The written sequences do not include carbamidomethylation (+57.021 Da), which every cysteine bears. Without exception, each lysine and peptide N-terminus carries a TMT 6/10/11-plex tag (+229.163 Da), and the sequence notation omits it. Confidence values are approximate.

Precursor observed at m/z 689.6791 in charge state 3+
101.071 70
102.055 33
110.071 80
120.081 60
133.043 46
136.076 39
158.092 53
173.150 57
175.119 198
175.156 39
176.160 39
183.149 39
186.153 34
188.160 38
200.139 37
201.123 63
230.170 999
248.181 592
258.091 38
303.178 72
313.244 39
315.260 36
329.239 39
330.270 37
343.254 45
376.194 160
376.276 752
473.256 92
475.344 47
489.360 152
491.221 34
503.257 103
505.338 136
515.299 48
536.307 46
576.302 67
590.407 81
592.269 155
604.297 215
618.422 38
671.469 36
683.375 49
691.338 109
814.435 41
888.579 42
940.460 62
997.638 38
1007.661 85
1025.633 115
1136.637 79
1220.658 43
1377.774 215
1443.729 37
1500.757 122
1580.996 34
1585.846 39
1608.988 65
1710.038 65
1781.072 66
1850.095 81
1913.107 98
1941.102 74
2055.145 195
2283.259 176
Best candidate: DAGMPIQGQPCFCK (very strong, 99%)
PTMs: only the fixed ones
Formula: C83[13C]8H145N21[15N]2O25S3
Theoretical neutral mass: 2066.0153 Da
Mass error: +0.1 ppm
Cleavages seen: 7 of 13
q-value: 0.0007
Precursor neutral mass: 2066.015 Da
Fragment annotation: 230.17 = whole tag, 376.28 = y1, 604.30 = b4, 473.26 = b3, 101.07 = immonium Q, 576.30 = a4, 940.46 = y5, 120.08 = immonium F, 683.38 = y3, 536.31 = y2, 133.04 = immonium C(cam), 814.44 = b6

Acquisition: Sample organism: Homo sapiens. Experimental condition: material: esophageal biopsy; multiplexed: Barrett's esophagus, paired adjacent normal and non-Barrett's control biopsies. Proteins were subjected to digestion with trypsin. What were the spectra measured on? Q Exactive HF-X. The software merged each recognised isotope cluster into one peak at charge 1.